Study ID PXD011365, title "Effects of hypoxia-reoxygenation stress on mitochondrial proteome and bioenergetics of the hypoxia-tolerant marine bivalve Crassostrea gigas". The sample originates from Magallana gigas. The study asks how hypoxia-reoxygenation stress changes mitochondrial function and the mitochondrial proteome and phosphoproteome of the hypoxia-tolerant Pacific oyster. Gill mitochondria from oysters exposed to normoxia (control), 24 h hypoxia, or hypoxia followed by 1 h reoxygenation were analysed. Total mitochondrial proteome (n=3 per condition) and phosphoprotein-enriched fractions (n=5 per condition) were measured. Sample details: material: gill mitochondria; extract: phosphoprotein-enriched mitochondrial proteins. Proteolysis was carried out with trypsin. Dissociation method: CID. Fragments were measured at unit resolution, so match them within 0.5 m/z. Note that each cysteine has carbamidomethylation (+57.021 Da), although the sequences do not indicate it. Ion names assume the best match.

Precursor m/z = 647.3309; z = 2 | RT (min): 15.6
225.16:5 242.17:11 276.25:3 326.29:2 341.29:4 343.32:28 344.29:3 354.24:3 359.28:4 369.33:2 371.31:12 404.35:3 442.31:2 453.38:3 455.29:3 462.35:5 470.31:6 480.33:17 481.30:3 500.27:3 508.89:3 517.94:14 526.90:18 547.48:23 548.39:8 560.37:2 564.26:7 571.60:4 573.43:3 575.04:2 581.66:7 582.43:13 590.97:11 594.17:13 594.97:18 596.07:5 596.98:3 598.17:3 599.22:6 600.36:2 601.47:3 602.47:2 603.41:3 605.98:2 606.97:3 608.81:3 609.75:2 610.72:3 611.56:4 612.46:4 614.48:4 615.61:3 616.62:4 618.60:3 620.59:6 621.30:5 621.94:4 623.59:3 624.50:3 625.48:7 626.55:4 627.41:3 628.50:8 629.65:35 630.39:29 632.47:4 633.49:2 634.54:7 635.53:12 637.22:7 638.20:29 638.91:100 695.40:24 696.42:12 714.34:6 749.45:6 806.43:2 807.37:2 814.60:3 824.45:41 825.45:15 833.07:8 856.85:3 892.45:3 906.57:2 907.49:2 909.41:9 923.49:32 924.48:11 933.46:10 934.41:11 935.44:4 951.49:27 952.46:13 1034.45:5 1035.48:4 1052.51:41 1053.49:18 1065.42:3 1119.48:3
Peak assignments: y4 480.33; y6 +TN 695.40; y7 +E 824.45; y8 +V 923.49; y9 +E 1052.51; y9(2+) 526.90; y10(2+) +Q 590.97; b2 +LQ 242.17; b3 +E 371.31; b4 +V 470.31; b8 951.49; b10 +PA 1119.48; y7-H2O 806.43; y9-H2O(2+) 517.94; b2-NH3 225.16; b3-NH3 354.24; b8-H2O 933.46; b8-NH3 934.41; a4 442.31; y3 or a3 343.32; precursor-H2O(2+) 638.20; y4 13C 481.30; y6 13C 696.42; y7 13C 825.45; y8 13C 924.48; b8-NH3 13C 935.44; b8 13C 952.46; y9 13C 1053.49
Match: LQEVETNHPAR
Assignment confidence: 99%
Runners-up: n/a
Chemical formula: C54H88N18O19
Cleavages seen: 8 of 10
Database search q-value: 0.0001
Neutral mass: 1292.647 Da
Stretches of unproven order: T6-N7, P9-A10